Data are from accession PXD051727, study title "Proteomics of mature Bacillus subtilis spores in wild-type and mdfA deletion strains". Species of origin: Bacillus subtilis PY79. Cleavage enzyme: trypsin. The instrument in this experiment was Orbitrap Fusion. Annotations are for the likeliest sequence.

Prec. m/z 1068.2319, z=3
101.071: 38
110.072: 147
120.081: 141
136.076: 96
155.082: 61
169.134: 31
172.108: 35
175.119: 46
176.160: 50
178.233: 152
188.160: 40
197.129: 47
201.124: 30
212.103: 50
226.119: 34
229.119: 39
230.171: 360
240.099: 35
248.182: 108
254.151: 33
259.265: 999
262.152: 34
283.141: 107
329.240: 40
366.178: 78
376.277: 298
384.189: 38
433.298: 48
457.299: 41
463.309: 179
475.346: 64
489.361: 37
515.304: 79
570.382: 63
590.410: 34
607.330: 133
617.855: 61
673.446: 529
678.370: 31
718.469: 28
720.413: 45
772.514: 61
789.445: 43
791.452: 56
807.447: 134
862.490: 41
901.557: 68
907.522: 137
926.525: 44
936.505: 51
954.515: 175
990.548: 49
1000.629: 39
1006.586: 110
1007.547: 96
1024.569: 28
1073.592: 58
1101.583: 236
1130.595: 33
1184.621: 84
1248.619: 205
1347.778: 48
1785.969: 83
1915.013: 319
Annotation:
- 101.071: imm. Q
- 120.081: imm. F
- 136.076: imm. Y
- 230.171: cleaved tag
- 283.141: internal PGQ
- 329.240: b1
- 376.277: y1
- 384.189: internal PGQT
- 463.309: y2
- 607.330: b3
- 673.446: y4
- 720.413: b4
- 772.514: y5
- 807.447: b5
- 901.557: y6
- 926.525: a6
- 936.505: b6-H2O
- 954.515: b6
- 1000.629: y7
- 1073.592: a7
- 1101.583: b7
- 1184.621: b8-CH4SO
- 1248.619: b8
Candidates, best first: {"[TMT6plex]-VYDLSFFM[Oxidation]PGQTIEAEEVEVPISK[TMT6plex]": "90%"}
PTMs: a TMT 6/10/11-plex tag on the N-terminus, oxidation on M8 and a TMT 6/10/11-plex tag on K24
Matched intensity: 47%
Bond coverage: 13 of 23
Protein's organism: Bacillus subtilis
Neutral mass: 3201.674 Da
Stretches of unproven order: Y2-D3, P9-E17, P21-I22